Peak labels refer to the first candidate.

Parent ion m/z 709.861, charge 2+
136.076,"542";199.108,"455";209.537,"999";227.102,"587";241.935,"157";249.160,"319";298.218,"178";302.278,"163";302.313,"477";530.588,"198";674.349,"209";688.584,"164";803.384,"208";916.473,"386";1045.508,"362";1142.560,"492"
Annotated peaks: 136.076 immonium Y | 199.108 int PE-CO | 227.102 int PE | 249.160 a2 | 674.349 y6 | 803.384 y7 | 916.473 y8 | 1045.508 y9 | 1142.560 y10
Sequence: LYPELEEEGIAR
Probability: 90%
Modified residues: none
Backbone bonds with an ion: 5 of 11
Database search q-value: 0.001
Observed mass: 1417.707 Da

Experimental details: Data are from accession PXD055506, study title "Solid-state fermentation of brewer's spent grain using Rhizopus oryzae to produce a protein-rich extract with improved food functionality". Organisms in this study: Hordeum vulgare and Rhizopus arrhizus. Recorded for this sample: treatment: solid-state fermentation with Rhizopus oryzae; material: brewer's spent grain. Digestion was done with trypsin. Acquisition details: instrument Q Exactive HF, fragmentation HCD.